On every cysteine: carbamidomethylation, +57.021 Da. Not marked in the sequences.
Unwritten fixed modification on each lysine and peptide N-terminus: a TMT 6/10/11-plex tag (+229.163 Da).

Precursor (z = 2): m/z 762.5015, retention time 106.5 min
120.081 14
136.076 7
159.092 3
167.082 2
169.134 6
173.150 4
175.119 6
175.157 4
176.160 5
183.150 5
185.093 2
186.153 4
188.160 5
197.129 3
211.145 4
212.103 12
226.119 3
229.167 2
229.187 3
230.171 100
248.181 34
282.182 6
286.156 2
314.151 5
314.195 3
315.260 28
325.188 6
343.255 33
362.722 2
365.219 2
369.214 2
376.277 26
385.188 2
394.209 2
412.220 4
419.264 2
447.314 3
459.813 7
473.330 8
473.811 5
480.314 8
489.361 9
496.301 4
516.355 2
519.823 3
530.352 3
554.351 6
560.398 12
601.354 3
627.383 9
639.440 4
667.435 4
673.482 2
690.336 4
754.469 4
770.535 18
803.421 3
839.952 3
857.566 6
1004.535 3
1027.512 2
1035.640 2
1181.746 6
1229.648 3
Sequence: LPNLSPLAIK (0.99)
PTMs: only the fixed ones
Monoisotopic mass: 1522.9852 Da
Precursor mass error: +2.1 ppm
Bond coverage: 8 of 9
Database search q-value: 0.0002
Protein match: Small G protein signaling modulator 1 (Sgsm1, Q8BPQ7)
Position in protein: 118-127
Organism: Mus musculus
Neutral mass: 1522.988 Da
Order not shown by the fragments: P2-N3
Peaks accounted for:
m/z 230.171: whole tag
m/z 282.182: int. PLA
m/z 315.260: a1
m/z 325.188: int. PNL
m/z 343.255: b1
m/z 369.214: int. SPLA
m/z 376.277: y1
m/z 412.220: int. PNLS
m/z 489.361: y2
m/z 554.351: b3
m/z 560.398: y3
m/z 639.440: a4
m/z 667.435: b4
m/z 673.482: y4
m/z 754.469: b5
m/z 770.535: y5
m/z 857.566: y6
m/z 1035.640: b8
m/z 1181.746: y9

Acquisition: The sample material stems from Mus musculus. Sample details: material: spinal cord, Triton X-100 insoluble fraction; extract: 0.5% Triton X-100 insoluble fraction. The digesting enzyme was trypsin. Spectrometer: Orbitrap Fusion Lumos.